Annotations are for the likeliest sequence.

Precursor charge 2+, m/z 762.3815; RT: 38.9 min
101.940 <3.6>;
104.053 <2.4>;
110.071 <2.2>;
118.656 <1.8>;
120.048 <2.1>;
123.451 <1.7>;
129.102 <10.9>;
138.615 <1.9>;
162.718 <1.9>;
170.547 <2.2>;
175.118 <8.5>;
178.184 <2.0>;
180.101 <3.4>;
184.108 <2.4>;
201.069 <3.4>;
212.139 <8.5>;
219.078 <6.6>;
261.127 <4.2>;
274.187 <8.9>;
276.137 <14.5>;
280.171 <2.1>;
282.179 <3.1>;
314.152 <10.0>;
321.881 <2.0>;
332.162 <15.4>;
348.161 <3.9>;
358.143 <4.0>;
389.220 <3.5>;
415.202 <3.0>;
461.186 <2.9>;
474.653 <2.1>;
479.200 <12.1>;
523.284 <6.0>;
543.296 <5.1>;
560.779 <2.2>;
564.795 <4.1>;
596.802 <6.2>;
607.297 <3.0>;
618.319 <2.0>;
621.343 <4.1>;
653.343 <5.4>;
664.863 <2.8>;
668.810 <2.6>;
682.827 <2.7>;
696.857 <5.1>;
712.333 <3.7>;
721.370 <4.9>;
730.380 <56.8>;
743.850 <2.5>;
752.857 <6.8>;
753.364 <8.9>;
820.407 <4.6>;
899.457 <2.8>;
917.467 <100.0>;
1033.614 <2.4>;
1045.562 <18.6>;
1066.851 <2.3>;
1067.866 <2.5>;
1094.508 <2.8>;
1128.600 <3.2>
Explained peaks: {"imm(M)": 104.053, "y1+": 175.118, "b2-H2O+": 201.069, "b2+": 219.078, "internal-LM[Oxidation]": 261.127, "y2+": 274.187, "internal-M[Oxidation]K": 276.137, "b3-H2O+": 314.152, "b3+": 332.162, "internal-LM[Oxidation]K": 389.220, "b4-CH4SO+": 415.202, "b4-H2O+": 461.186, "b4+": 479.200, "y9++": 523.284, "b5-CH4SO+": 543.296, "y10++": 596.802, "b5+": 607.297, "y5+": 618.319, "y11-CH4SO++": 621.343, "y11++": 653.343, "y12-CH4SO++": 664.863, "y12++": 696.857, "precursor-CH4SO++": 730.380, "y7+": 820.407, "y8-H2O+": 899.457, "y8+": 917.467, "y9+": 1045.562, "y10-CH4SO+": 1128.600}
Call: MSLM[Oxidation]KPTTNTEVR (confidence 99%)
Bond coverage: 9 of 12
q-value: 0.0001
From protein: Peroxidase (AXG93_2956s1350, A0A176WD29)
Observed mass: 1522.748 Da

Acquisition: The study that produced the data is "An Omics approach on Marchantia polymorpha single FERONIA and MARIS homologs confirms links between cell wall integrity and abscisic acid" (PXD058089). Species: Marchantia polymorpha. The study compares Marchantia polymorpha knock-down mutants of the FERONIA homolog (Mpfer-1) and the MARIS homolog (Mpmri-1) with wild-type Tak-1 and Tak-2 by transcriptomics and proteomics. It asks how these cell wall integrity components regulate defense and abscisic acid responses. Protease used: trypsin. Mass spectrometer: Q Exactive Plus. Fragmentation method: HCD.